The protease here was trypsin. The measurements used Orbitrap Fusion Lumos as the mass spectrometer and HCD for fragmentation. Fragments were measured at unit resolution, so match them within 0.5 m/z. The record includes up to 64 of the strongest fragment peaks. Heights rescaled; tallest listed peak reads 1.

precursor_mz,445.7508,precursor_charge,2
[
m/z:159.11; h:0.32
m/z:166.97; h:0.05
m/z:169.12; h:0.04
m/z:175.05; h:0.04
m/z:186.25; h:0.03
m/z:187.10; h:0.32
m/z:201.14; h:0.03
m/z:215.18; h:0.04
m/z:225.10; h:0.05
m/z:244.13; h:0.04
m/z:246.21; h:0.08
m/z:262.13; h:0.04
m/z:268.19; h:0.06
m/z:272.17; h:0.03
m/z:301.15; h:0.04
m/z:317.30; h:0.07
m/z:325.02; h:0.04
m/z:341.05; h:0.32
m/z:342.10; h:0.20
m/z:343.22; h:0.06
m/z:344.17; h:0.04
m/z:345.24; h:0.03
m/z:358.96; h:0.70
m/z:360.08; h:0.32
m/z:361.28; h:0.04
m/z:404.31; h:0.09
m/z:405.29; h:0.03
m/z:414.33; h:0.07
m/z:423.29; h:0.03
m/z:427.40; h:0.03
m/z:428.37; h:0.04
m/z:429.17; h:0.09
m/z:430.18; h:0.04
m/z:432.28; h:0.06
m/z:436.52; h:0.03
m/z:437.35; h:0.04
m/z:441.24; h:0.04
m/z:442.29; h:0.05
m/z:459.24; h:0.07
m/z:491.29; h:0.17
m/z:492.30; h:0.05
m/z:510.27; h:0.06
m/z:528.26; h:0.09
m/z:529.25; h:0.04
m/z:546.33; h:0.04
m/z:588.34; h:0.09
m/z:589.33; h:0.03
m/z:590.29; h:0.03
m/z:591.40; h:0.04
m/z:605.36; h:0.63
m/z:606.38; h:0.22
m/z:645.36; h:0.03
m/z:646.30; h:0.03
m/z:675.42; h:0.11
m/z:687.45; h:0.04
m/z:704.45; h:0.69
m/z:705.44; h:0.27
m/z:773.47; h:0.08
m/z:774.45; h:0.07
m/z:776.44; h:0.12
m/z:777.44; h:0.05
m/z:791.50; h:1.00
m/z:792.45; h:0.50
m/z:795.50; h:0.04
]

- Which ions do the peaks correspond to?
  y2 +VK 246.21; y3 +A 317.30; y4 +S 404.31; y5 +S 491.29; y6 +N 605.36; y7 +V 704.45; y8 +S 791.50; b2 +VS 187.10; b7 645.36; y6-NH3 588.34; y7-NH3 687.45; y8-H2O 773.47; b2-H2O 169.12; b3-H2O 268.19; a2 159.11; a6 546.33; y4 isotope 405.29; y5 isotope 492.30; y6-NH3 isotope 589.33; y6 isotope 606.38; y7 isotope 705.44; y8 isotope 792.45

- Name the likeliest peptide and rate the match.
  VSVNSSAVK, 0.99

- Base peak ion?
  Assignment for m/z 791.50: y8, i.e. the last 8 residues (SVNSSAVK), charge 1+.

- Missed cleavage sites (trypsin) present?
  No missed sites.

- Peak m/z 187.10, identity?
  Ion b2 is the peak at m/z 187.10: the first 2 residues (VS), charge 1+.